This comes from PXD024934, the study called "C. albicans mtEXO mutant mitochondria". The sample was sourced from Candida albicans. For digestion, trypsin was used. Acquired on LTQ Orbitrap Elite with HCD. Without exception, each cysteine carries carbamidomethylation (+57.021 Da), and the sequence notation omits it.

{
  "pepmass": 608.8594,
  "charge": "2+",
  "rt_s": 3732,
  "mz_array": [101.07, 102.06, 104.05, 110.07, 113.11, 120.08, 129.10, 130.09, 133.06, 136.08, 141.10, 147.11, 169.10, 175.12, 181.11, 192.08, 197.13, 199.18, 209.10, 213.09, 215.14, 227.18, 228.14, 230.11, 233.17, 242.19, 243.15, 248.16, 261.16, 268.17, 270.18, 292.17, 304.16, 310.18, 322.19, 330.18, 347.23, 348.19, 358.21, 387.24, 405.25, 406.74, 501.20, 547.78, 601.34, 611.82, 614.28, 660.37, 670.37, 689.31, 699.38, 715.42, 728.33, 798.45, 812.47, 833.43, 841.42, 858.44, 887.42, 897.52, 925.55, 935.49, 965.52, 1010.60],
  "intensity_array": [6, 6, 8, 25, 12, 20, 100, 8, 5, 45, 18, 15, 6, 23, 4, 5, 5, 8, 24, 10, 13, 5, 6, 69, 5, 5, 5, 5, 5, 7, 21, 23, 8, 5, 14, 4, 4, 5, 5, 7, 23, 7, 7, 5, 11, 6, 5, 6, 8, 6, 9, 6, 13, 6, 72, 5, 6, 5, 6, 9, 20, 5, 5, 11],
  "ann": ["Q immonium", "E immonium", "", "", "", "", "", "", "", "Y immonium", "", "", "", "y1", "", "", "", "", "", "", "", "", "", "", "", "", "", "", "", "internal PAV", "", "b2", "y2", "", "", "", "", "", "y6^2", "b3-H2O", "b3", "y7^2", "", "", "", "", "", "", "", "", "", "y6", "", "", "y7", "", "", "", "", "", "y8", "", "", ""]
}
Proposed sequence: YKLPAVIQER
Match confidence: 0.98
Molecular formula: C56H93N15O15 | Calculated mass: 1215.6976 Da | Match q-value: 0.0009 | Source protein: Type 2C protein phosphatase (PTC5, Q5A388) | Position in protein: 381-390 | Organism: Candida albicans | Observed mass: 1215.704 Da | Order taken from the database: Y1-K2, A5-Q8